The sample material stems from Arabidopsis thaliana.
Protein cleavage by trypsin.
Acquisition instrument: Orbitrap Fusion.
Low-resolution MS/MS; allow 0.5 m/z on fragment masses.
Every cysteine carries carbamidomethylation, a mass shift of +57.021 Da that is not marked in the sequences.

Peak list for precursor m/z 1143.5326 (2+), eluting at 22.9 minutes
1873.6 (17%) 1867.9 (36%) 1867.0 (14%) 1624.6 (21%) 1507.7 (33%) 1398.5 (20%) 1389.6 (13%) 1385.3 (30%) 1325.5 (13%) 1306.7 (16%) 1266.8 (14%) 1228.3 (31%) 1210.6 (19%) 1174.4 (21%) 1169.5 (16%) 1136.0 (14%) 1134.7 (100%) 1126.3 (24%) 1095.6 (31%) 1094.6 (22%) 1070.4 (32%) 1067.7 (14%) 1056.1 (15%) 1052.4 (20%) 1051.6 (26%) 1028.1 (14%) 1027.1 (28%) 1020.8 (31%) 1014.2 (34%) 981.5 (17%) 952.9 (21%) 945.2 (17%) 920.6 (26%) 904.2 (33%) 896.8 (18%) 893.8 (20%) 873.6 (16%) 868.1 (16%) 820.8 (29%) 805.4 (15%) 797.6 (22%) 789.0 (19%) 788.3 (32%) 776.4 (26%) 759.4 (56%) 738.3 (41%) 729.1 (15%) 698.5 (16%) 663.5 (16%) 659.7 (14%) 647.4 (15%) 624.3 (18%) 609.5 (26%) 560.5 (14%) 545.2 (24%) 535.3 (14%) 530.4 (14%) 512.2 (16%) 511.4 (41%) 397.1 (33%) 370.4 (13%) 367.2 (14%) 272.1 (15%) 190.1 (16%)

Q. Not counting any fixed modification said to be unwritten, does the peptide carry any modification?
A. Nope.

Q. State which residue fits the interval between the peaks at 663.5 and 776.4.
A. With a residue mass of 113.1, leucine or isoleucine (L/I) matches the gap of 112.9.

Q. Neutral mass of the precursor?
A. Neutral mass: 2285.051 Da; formula: (m/z − 1.00728) × 2.

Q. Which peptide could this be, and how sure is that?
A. GSFKDKLDEGDNNKPEDYSK
Probability: 99%

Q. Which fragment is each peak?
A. y3 at 397.1, b5 at 535.3, y5-NH3 at 624.3, b6 at 663.5, y12 2+ at 698.5, y6 at 738.3, b7-NH3 at 759.4, b7 at 776.4, b8-H2O at 873.6, b9 at 1020.8, b18 2+ at 1027.1, b19 2+ at 1070.4, y9 at 1094.6, prec-H2O 2+ at 1134.7, b11-H2O at 1174.4, b12 at 1306.7, y16 at 1867.0

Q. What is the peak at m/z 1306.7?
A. You are looking at b12 at m/z 1306.7, which corresponds to the first 12 residues (GSFKDKLDEGDN), charge 1+.

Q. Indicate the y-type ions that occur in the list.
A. y3, y6, y9, y12 and y16.

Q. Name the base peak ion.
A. The signal at m/z 1134.7 corresponds to prec-H2O 2+, namely the whole peptide after loss of water.

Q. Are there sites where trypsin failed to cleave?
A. 2 missed: after K4 and K6.